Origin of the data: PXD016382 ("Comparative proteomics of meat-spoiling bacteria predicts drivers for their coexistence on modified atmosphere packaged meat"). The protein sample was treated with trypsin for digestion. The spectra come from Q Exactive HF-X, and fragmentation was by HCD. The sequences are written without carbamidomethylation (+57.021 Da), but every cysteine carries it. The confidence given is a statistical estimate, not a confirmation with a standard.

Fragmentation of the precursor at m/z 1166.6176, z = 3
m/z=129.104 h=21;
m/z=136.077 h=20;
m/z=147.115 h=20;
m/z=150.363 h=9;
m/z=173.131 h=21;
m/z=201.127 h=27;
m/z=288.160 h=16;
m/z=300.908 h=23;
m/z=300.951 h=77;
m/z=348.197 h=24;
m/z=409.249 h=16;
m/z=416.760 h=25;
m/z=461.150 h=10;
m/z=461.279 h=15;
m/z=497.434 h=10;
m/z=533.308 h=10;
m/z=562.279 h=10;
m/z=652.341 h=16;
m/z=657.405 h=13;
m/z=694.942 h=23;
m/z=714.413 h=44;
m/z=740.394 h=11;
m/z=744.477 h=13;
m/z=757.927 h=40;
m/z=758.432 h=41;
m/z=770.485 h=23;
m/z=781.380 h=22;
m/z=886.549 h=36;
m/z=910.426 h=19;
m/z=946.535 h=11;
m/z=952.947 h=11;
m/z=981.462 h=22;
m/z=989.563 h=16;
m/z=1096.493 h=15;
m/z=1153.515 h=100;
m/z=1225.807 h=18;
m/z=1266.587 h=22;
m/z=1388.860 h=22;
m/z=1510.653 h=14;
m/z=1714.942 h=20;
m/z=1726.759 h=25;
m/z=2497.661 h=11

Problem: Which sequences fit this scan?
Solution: SLFLLTIKPVLYVANVSEDEIGDAEENEYVK (almost certain)

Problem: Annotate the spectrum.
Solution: 129.104 = y_1-H2O; 136.077 = Imm-Y; 147.115 = y_1; 173.131 = a_2; 201.127 = b_2; 348.197 = b_3; 409.249 = y_3; 461.279 = b_4; 652.341 = y_5; 657.405 = b_6-H2O; 694.942 = b_12++; 744.477 = b_13++; 770.485 = b_7-H2O; 781.380 = y_6; 886.549 = b_16++; 910.426 = y_7; 981.462 = y_8; 1096.493 = y_9; 1153.515 = y_10; 1225.807 = b_11; 1266.587 = y_11; 1388.860 = b_12; 1510.653 = y_13; 1726.759 = y_15

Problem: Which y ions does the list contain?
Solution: y1, y3, y5, y6, y7, y8, y9, y10, y11, y13 and y15.

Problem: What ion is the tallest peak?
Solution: m/z 1153.515 corresponds to y_10, i.e. the last 10 residues (GDAEENEYVK), charge 1+.